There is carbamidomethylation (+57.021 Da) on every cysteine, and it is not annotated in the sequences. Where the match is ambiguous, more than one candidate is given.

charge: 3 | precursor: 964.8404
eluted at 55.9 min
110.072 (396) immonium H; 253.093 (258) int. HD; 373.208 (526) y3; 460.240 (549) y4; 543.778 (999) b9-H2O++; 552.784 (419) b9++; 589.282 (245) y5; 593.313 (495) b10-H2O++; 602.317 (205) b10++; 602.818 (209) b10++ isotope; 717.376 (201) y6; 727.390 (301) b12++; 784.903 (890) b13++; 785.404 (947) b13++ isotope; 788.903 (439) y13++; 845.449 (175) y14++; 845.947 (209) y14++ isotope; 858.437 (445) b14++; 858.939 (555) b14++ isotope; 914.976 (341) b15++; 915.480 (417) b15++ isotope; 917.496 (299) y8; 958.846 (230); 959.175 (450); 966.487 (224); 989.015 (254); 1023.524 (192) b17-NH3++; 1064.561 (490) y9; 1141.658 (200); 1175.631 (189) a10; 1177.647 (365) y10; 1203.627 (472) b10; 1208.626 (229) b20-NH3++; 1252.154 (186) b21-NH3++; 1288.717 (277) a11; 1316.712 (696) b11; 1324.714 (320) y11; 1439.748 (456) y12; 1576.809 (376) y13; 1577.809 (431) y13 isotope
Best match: RFHFSQSLTVIHDFLFSLKESPEK
Probability correct: 0.99
Modifications: none | Formula: C135H202N34O37 | Monoisotopic mass: 2891.4970 Da | Explained intensity: 91% | Cleavages seen: 12 of 23 | Neutral mass: 2891.499 Da

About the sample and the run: The sample under study is from Homo sapiens. The digest was prepared with trypsin. Frag. method: HCD.